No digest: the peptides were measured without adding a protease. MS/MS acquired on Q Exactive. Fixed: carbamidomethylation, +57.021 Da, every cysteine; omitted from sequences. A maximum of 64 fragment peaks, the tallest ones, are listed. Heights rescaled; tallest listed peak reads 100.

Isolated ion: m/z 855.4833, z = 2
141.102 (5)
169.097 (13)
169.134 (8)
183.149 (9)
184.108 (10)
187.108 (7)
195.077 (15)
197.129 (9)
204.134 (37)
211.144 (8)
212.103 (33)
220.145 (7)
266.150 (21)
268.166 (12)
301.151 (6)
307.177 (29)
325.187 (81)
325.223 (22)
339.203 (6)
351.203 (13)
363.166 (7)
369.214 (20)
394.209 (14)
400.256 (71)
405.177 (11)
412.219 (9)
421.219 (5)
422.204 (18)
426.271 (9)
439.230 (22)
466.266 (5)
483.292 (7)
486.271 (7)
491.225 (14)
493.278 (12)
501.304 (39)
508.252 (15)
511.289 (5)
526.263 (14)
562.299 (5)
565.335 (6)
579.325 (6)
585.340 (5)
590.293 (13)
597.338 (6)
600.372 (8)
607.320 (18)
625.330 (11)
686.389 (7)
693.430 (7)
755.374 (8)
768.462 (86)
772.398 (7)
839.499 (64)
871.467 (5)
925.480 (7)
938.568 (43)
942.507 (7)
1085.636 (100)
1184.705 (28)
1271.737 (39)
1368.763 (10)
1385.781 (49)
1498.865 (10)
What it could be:
  NPLNSVFVAPAVTPVKG (99%)
Modifications: none
Monoisotopic mass: 1708.9512 Da
Precursor mass error: +0.5 ppm
Cleavages seen: 12 of 16
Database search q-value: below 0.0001
Ions assigned: 141.102 -> internal-AP-28; 169.097 -> internal-AP; 169.134 -> internal-PV-28; 183.149 -> internal-PL-28; 184.108 -> a2; 187.108 -> y2-17; 195.077 -> b2-17; 197.129 -> internal-PV; 204.134 -> y2; 211.144 -> internal-PL; 212.103 -> b2; 268.166 -> internal-VAP; 301.151 -> internal-NSV; 307.177 -> b3-18; 325.187 -> b3; 325.223 -> internal-PVK; 339.203 -> internal-VAPA; 369.214 -> internal-PAVT; 400.256 -> y4; 412.219 -> internal-PLNS; 421.219 -> b4-18; 422.204 -> b4-17; 426.271 -> internal-TPVK; 439.230 -> b4; 466.266 -> internal-PAVTP; 483.292 -> y5-18; 501.304 -> y5; 508.252 -> b5-18; 511.289 -> internal-PLNSV; 526.263 -> b5; 565.335 -> internal-PAVTPV; 597.338 -> a6; 600.372 -> y6; 607.320 -> b6-18; 625.330 -> b6; 755.374 -> b7-17; 768.462 -> y8; 772.398 -> b7; 839.499 -> y9; 871.467 -> b8; 925.480 -> b9-17; 938.568 -> y10; 942.507 -> b9; 1085.636 -> y11; 1184.705 -> y12; 1271.737 -> y13; 1368.763 -> y14-17; 1385.781 -> y14; 1498.865 -> y15